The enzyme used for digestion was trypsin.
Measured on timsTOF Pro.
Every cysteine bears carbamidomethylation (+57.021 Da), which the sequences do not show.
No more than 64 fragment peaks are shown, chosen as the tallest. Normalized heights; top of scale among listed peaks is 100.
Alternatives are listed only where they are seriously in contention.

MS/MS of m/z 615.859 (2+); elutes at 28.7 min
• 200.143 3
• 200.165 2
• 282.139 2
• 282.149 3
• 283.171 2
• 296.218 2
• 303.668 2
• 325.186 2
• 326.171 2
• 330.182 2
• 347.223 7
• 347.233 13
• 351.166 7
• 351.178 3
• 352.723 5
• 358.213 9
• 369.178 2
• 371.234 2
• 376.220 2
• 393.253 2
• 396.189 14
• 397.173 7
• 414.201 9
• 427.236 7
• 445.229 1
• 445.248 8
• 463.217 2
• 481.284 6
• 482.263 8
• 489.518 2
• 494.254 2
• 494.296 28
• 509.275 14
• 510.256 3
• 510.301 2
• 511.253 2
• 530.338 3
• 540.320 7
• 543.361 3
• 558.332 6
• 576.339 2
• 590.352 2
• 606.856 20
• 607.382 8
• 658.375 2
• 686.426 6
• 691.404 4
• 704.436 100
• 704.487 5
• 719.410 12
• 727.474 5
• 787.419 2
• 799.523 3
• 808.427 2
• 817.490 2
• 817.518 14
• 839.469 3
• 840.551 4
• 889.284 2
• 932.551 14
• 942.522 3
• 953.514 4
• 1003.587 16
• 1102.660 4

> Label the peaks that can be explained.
{"y3 +SLK": 347.233, "y4 +F": 494.296, "y5 +I": 607.382, "y6 +P": 704.436, "y6^2": 352.723, "y7 +I": 817.518, "y8 +D": 932.551, "y9 +A": 1003.587, "y10 +V": 1102.660, "b4": 414.201, "y5-NH3": 590.352, "y6-H2O": 686.426, "y7-H2O": 799.523, "b3-NH3": 282.149, "b4-H2O": 396.189, "b4-NH3": 397.173, "b5-H2O": 509.275, "b5-NH3": 510.256, "b7-H2O": 719.410, "b9-H2O": 953.514, "a2": 200.143, "parent-H2O^2": 606.856, "internal-DIP": 326.171, "internal-PIF": 358.213, "internal-PIFS": 445.248, "internal-PIFSL": 558.332}

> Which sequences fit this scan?
QVADIPIFSLK - almost certain, 99%

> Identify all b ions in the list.
b4.

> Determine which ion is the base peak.
At m/z 704.436 the ion is y6, which denotes the last 6 residues (PIFSLK), charge 1+.

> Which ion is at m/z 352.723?
m/z 352.723 is labelled y6^2, which refers to the last 6 residues (PIFSLK), charge 2+.